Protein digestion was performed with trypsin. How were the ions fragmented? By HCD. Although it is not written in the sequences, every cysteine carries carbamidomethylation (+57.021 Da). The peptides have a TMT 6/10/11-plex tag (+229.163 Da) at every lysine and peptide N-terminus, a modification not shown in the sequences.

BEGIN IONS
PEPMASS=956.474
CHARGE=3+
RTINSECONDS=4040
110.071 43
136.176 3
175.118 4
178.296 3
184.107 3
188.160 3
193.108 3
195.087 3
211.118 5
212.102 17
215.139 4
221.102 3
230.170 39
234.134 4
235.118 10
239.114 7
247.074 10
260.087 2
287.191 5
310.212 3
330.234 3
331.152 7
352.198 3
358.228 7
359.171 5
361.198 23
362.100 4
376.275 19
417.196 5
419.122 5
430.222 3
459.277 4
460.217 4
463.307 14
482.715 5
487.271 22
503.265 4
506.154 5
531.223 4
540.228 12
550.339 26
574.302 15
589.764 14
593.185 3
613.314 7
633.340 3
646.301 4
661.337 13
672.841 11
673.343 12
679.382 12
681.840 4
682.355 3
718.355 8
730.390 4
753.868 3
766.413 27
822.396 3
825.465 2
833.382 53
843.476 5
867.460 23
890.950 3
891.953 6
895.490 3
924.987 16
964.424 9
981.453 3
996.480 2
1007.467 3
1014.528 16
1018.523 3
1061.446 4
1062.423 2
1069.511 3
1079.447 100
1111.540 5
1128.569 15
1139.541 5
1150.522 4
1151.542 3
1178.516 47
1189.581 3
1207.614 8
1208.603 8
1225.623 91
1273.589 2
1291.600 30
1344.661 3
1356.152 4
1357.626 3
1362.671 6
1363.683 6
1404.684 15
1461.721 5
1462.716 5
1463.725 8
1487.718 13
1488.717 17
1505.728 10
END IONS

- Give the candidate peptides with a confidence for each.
  #1 GAESSGDMDVLLTHPNFTSESSK (very high, 99%)

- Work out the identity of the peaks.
  110.071: immonium H, 184.107: int. PN-CO, 211.118: int. TH-CO, 212.102: int. PN, 215.139: int. LT, 221.102: int. TH-H2O, 230.170: cleaved tag, 235.118: int. HP, 239.114: int. TH, 247.074: int. DM, 260.087: int. SGD, 287.191: b1+, 330.234: a2+, 352.198: int. LTH, 358.228: b2+, 359.171: int. PNF, 362.100: int. DMD, 376.275: y1+, 419.122: int. GDMD, 459.277: a3+, 460.217: int. PNFT, 463.307: y2+, 487.271: b3+, 550.339: y3+, 574.302: b4+, 613.314: y9++, 633.340: a5+, 661.337: b5+, 672.841: y10-H2O++, 673.343: y10-H2O++ 13C, 679.382: y4+, 681.840: y10++, 718.355: b6+, 766.413: y5+, 833.382: b7+, 867.460: y6+, 964.424: b8+, 1014.528: y7+, 1061.446: b9-H2O+, 1079.447: b9+, 1111.540: y8-NH3+, 1128.569: y8+, 1150.522: a10+, 1178.516: b10+, 1207.614: y9-H2O+, 1208.603: y9-NH3+, 1225.623: y9+, 1273.589: b11-H2O+, 1291.600: b11+, 1344.661: y10-H2O+, 1362.671: y10+, 1363.683: y10+ 13C, 1404.684: b12+, 1463.725: y11+, 1487.718: b13-H2O+, 1488.717: b13-H2O+ 13C, 1505.728: b13+

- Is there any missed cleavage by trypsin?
  It has none.